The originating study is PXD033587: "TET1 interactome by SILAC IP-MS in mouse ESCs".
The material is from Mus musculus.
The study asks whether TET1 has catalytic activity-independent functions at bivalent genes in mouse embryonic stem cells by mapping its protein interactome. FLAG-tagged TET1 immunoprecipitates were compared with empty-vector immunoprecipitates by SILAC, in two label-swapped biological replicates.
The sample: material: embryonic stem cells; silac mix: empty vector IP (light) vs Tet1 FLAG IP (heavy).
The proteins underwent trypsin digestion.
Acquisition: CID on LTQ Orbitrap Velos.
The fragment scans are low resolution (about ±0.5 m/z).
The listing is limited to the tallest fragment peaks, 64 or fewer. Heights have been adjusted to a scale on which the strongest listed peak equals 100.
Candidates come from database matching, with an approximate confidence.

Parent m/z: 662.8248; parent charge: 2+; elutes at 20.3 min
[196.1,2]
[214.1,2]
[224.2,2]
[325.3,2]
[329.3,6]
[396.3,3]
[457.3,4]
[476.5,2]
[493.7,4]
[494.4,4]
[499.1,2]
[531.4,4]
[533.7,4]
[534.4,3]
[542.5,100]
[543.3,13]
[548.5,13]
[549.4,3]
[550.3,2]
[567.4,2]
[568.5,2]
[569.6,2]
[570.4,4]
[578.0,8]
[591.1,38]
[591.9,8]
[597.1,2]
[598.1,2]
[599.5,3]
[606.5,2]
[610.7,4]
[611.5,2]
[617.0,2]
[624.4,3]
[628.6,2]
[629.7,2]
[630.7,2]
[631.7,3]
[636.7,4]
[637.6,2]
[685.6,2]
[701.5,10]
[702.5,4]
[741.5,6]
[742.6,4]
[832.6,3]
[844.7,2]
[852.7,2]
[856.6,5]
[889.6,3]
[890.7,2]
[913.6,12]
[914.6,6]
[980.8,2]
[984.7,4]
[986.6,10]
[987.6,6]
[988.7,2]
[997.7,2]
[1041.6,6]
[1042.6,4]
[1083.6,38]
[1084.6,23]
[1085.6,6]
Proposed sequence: (cam)-SPPPGMGLNQNR (confidence 80%)
Precursor neutral mass: 1323.635 Da
Identified fragments:
[196.1,2] "n/a"
[214.1,2] "n/a"
[224.2,2] "b2-18"
[325.3,2] "n/a"
[329.3,6] "n/a"
[396.3,3] "n/a"
[457.3,4] "n/a"
[476.5,2] "n/a"
[493.7,4] "n/a"
[494.4,4] "n/a"
[499.1,2] "n/a"
[531.4,4] "y4"
[533.7,4] "n/a"
[534.4,3] "n/a"
[542.5,100] "y10^2"
[543.3,13] "n/a"
[548.5,13] "n/a"
[549.4,3] "n/a"
[550.3,2] "n/a"
[567.4,2] "n/a"
[568.5,2] "n/a"
[569.6,2] "n/a"
[570.4,4] "n/a"
[578.0,8] "n/a"
[591.1,38] "y11^2"
[591.9,8] "n/a"
[597.1,2] "n/a"
[598.1,2] "n/a"
[599.5,3] "n/a"
[606.5,2] "n/a"
[610.7,4] "n/a"
[611.5,2] "n/a"
[617.0,2] "n/a"
[624.4,3] "b6"
[628.6,2] "n/a"
[629.7,2] "n/a"
[630.7,2] "n/a"
[631.7,3] "n/a"
[636.7,4] "n/a"
[637.6,2] "n/a"
[685.6,2] "n/a"
[701.5,10] "y6"
[702.5,4] "y6+i"
[741.5,6] "n/a"
[742.6,4] "n/a"
[832.6,3] "y7"
[844.7,2] "n/a"
[852.7,2] "n/a"
[856.6,5] "n/a"
[889.6,3] "y8"
[890.7,2] "y8+i"
[913.6,12] "n/a"
[914.6,6] "n/a"
[980.8,2] "n/a"
[984.7,4] "n/a"
[986.6,10] "y9"
[987.6,6] "y9+i"
[988.7,2] "n/a"
[997.7,2] "n/a"
[1041.6,6] "n/a"
[1042.6,4] "n/a"
[1083.6,38] "y10"
[1084.6,23] "y10+i"
[1085.6,6] "n/a"